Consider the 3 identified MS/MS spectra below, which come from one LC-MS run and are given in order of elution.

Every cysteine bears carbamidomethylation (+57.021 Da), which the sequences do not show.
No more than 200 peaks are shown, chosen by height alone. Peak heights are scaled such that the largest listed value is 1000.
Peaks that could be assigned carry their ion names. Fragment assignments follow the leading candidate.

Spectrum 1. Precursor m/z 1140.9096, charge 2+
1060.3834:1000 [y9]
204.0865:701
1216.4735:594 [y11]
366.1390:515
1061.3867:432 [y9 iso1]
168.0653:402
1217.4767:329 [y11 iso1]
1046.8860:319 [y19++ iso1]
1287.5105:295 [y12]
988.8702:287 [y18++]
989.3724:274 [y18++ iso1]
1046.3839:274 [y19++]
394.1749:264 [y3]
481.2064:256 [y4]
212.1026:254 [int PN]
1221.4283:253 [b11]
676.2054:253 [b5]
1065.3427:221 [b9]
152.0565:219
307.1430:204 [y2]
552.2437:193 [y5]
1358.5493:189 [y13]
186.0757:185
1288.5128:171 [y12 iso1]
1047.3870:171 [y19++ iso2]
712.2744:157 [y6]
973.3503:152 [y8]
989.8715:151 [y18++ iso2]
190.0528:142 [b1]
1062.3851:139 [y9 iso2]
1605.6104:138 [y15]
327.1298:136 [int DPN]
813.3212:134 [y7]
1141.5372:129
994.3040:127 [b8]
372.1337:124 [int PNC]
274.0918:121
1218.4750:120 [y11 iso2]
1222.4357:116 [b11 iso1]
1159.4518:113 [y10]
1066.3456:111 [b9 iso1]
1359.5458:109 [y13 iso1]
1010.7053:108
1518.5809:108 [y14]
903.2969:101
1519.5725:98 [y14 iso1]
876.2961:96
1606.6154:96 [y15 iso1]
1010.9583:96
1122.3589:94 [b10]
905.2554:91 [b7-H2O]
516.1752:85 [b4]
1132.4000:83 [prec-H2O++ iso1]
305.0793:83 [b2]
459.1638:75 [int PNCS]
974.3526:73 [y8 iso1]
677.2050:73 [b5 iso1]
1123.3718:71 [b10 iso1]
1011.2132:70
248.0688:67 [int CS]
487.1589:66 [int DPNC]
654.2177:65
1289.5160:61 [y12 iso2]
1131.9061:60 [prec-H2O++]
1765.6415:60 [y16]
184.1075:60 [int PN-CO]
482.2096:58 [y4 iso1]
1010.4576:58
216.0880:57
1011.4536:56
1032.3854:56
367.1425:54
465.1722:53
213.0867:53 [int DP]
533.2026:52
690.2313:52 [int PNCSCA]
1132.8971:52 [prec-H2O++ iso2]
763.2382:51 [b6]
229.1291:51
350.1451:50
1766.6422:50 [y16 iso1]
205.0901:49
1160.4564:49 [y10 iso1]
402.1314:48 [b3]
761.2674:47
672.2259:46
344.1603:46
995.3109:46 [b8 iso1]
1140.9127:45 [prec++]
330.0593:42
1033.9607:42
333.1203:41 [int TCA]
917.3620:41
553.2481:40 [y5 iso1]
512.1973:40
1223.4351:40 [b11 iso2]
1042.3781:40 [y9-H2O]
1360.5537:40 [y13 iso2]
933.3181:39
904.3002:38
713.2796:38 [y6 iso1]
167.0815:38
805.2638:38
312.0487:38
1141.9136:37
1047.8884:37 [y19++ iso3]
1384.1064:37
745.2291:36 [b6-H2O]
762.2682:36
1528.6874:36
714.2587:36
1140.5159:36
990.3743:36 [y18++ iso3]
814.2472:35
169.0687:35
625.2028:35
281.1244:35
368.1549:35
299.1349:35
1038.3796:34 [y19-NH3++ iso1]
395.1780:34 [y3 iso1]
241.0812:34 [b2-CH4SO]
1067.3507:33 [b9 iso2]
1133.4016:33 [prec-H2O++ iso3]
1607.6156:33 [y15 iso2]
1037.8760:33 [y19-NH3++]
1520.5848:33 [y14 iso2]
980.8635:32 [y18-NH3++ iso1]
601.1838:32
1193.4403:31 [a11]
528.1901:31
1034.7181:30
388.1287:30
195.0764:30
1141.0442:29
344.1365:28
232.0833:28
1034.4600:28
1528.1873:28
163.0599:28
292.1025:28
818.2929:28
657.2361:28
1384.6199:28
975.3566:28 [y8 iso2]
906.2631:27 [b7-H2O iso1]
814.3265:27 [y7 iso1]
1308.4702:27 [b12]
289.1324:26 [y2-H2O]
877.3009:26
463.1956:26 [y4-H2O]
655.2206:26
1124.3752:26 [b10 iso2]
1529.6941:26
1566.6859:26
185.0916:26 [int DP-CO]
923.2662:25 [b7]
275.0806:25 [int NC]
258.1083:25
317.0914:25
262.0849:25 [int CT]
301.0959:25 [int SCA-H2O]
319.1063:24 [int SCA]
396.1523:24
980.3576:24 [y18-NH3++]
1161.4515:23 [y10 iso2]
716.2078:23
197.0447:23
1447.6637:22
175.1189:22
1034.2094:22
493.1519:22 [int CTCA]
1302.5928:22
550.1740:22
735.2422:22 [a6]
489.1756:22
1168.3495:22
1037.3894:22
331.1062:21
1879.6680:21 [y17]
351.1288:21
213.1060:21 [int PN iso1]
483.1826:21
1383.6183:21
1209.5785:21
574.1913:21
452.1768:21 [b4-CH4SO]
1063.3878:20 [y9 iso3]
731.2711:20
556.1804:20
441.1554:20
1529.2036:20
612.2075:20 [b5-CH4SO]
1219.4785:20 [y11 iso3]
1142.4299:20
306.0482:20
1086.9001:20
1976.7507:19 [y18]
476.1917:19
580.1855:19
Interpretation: [Acetyl]-M[Oxidation]DPNCSCAAGVSCTCASSCK (confident)

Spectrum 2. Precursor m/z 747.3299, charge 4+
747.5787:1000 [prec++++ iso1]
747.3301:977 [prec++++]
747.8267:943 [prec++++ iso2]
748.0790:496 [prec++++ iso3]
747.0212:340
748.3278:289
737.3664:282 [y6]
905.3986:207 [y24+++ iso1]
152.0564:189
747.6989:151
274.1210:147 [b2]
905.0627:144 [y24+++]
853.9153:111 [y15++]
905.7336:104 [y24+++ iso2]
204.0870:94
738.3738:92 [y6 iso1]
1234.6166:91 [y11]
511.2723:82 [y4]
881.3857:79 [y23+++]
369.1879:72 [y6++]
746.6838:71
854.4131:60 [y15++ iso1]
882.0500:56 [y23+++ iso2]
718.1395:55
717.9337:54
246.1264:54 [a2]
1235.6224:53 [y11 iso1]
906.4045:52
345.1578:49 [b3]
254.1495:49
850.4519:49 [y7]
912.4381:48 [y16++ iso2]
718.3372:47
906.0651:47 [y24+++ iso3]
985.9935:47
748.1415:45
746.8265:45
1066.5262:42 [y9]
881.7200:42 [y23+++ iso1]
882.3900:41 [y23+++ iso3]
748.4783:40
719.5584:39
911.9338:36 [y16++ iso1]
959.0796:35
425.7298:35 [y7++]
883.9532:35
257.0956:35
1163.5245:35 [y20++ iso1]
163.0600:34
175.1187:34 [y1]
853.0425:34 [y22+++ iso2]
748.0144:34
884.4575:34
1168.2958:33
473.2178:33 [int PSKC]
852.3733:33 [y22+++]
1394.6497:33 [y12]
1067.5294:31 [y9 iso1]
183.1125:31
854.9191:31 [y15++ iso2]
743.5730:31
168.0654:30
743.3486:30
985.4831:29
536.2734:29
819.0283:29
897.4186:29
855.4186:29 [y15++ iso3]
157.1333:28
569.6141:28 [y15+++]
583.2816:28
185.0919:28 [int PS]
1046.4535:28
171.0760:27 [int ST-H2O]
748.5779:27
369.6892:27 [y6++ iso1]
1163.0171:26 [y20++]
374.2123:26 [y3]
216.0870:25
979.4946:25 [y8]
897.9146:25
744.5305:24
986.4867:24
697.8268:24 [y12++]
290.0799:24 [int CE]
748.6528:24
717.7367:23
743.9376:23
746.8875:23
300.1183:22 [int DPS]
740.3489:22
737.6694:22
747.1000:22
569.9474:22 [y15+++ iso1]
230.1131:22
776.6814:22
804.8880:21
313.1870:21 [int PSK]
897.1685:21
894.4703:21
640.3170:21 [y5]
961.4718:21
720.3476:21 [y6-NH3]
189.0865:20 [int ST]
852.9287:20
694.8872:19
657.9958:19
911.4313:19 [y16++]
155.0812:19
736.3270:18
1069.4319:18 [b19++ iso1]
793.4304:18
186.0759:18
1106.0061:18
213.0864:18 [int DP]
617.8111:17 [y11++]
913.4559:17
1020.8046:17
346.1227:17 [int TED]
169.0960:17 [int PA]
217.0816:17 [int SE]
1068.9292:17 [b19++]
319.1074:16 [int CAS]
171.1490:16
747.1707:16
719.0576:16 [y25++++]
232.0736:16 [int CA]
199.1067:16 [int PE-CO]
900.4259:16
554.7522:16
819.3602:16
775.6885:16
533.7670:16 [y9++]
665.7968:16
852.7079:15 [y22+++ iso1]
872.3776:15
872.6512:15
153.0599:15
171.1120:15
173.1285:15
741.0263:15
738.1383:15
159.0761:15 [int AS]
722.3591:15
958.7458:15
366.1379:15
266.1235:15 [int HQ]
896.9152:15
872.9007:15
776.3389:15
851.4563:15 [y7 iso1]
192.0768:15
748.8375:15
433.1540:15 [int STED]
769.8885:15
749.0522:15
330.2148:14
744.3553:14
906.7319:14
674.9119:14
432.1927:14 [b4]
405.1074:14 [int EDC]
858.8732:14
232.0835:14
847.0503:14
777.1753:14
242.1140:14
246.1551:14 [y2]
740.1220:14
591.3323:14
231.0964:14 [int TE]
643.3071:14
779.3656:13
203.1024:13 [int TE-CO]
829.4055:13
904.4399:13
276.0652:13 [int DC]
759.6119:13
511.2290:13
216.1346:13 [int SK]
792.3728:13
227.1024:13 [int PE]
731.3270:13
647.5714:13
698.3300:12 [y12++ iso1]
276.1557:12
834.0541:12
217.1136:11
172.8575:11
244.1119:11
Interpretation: LCASTEDCEVDPSKCPASELPEHQAR (confident)

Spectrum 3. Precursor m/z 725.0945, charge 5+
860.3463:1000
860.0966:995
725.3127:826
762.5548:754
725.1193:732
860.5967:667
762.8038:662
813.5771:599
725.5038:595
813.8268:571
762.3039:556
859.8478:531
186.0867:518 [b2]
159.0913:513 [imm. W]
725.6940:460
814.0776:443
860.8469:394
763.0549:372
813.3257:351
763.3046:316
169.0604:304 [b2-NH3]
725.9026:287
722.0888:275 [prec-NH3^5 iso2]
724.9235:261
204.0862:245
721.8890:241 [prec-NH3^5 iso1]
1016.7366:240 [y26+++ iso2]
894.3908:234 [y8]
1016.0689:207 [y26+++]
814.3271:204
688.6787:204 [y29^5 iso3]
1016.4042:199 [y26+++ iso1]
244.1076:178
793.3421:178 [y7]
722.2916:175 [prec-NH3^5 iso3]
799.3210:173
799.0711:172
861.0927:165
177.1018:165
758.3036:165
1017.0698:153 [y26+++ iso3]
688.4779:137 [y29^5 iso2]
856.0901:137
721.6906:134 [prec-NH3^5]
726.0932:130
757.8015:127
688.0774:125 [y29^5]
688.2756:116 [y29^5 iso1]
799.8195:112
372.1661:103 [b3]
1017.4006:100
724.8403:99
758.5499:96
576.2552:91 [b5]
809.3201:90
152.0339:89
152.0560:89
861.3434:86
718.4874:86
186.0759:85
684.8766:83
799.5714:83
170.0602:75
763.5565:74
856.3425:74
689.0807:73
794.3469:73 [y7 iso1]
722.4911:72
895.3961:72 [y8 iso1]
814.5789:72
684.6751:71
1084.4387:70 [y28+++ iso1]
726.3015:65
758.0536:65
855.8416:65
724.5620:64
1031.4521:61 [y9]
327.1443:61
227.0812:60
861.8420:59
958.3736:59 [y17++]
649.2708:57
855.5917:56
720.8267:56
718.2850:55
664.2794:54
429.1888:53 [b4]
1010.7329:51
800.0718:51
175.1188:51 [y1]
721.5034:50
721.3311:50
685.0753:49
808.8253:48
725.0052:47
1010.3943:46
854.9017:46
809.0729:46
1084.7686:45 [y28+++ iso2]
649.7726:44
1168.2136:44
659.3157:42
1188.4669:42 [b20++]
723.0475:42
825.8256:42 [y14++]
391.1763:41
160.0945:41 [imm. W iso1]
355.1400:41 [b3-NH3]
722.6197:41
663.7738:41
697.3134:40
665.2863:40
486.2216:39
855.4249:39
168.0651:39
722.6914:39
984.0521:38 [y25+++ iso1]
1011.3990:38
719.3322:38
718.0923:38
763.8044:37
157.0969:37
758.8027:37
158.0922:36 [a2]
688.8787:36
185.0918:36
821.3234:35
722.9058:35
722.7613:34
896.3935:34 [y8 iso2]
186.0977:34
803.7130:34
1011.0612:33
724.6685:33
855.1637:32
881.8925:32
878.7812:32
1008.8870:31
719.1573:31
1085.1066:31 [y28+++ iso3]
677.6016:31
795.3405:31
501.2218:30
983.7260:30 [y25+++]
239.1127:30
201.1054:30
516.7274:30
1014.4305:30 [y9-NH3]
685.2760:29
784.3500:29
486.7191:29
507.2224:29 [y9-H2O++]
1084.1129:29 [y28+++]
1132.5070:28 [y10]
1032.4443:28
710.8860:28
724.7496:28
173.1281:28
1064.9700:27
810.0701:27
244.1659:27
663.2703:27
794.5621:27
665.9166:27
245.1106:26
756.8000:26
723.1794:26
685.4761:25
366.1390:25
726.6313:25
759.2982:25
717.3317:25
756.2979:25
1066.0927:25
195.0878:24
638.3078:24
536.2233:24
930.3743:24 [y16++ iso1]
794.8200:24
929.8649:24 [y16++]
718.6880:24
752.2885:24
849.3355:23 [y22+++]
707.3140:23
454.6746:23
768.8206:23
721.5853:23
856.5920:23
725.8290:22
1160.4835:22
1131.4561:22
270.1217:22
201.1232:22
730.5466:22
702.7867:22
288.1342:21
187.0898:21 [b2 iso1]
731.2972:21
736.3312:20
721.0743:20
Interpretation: GQWGFPSCRPCVCNGHADECNTHTGACLGCR (probable)

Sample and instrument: enzyme=trypsin. Precursors were fragmented using HCD.